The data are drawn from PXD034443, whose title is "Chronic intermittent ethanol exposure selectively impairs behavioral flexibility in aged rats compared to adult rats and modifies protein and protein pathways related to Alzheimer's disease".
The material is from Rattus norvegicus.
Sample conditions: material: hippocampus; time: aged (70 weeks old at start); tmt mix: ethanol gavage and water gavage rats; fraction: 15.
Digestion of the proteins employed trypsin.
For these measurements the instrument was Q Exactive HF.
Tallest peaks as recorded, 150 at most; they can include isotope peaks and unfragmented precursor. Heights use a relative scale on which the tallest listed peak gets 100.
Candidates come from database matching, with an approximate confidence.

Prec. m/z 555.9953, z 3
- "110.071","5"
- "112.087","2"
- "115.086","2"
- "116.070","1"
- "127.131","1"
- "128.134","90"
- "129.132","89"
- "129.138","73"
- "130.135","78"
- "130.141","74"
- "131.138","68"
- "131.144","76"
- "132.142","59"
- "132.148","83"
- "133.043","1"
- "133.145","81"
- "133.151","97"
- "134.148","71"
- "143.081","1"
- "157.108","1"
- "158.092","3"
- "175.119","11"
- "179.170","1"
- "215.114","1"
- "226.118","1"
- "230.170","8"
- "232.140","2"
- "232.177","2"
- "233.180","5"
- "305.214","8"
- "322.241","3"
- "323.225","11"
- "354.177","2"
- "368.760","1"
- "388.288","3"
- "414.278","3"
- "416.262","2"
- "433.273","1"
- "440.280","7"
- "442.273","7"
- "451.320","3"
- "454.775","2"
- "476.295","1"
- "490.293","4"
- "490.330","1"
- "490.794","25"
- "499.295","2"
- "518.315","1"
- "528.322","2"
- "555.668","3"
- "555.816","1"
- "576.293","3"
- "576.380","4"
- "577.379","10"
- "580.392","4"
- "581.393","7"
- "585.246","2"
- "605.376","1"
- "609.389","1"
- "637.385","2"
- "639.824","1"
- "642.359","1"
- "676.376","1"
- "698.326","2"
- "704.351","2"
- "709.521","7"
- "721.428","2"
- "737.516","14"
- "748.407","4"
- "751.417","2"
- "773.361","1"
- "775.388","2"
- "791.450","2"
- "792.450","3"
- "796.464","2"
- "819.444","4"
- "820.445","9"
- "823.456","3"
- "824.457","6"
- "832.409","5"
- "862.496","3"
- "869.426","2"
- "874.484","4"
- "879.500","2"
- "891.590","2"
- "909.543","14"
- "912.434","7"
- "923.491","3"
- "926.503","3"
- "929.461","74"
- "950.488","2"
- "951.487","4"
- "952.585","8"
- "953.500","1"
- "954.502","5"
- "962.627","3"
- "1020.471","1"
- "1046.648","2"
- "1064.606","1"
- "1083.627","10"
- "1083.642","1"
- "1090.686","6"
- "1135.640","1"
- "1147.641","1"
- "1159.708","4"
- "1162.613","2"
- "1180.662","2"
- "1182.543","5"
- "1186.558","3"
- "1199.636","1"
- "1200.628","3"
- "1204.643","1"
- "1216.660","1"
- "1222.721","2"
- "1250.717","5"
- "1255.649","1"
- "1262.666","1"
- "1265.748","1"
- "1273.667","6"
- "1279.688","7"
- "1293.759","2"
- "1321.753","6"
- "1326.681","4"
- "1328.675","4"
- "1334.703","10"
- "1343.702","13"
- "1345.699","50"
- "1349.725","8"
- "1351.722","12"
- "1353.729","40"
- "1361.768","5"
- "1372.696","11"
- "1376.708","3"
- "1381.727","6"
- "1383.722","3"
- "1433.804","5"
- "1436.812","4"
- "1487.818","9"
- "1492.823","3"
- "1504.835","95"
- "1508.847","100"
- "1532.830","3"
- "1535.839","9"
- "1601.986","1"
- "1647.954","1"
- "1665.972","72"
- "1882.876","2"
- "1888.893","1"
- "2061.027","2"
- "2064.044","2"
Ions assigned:
ion	m/z
imm R-NH3	112.087
reporter ion	127.131
reporter ion	128.134
reporter ion	129.132
reporter ion	129.138
reporter ion	130.135
reporter ion	130.141
reporter ion	131.138
reporter ion	131.144
reporter ion	132.142
reporter ion	132.148
imm C(cam)	133.043
reporter ion	133.145
reporter ion	133.151
reporter ion	134.148
y1-H2O	157.108
y1-NH3	158.092
y1	175.119
y2-NH3	215.114
y2	232.140
whole tag	305.214
y4	416.262
y5	576.293
y6	704.351
a1	709.521
b1	737.516
y7	775.388
y8	832.409
b3	891.590
y9-NH3	912.434
y9	929.461
b4	962.627
b5	1090.686
a6	1222.721
b6	1250.717
a7	1293.759
b7	1321.753
precursor	1665.972
Proposed sequence: [+304.2071]-K[+304.2071]PGAQC[+57.0215]ALGR (confident, 99%)
Mods: a TMTpro tag on the N-terminus, a TMTpro tag on K1 and carbamidomethylation on C6; Calculated mass: 1664.9641 Da; Precursor mass error: -0.0 ppm; Explained intensity: 63%; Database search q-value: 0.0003; Observed mass: 1664.964 Da; Order not shown by the fragments: none